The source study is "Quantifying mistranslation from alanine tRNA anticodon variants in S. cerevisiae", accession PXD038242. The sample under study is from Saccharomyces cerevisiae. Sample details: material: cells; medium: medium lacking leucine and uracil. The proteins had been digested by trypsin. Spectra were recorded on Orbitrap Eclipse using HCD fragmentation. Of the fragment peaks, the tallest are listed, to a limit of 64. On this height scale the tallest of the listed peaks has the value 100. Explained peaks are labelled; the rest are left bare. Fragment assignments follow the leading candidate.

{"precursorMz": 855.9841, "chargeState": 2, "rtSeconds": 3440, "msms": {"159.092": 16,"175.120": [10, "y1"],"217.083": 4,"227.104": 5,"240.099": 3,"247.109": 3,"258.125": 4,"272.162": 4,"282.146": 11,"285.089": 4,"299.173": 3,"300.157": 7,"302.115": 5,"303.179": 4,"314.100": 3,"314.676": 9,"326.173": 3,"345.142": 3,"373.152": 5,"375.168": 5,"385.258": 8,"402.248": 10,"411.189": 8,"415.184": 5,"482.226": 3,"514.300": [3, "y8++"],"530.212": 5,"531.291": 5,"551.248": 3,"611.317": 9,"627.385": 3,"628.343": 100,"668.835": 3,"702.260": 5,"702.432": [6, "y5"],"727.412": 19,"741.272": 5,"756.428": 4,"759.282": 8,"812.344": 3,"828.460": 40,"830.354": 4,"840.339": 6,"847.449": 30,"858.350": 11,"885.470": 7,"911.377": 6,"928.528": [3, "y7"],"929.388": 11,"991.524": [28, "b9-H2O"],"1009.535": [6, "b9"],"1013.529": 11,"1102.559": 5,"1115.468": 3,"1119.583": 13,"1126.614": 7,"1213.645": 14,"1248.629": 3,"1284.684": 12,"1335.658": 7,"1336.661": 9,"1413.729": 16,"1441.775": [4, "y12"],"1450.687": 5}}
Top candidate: RLPTESVPEPK[Acetyl]LFR, 0.90
PTMs: acetylation on K11; Mass error: +4.2 ppm; Matched intensity: 10%; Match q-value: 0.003; From protein: Large ribosomal subunit protein eL20A (RPL20A, P0CX23); Residues: 13-26; Species: Saccharomyces cerevisiae; Order not shown by the fragments: R1-L2, P3-S6, P8-E9, P10-F13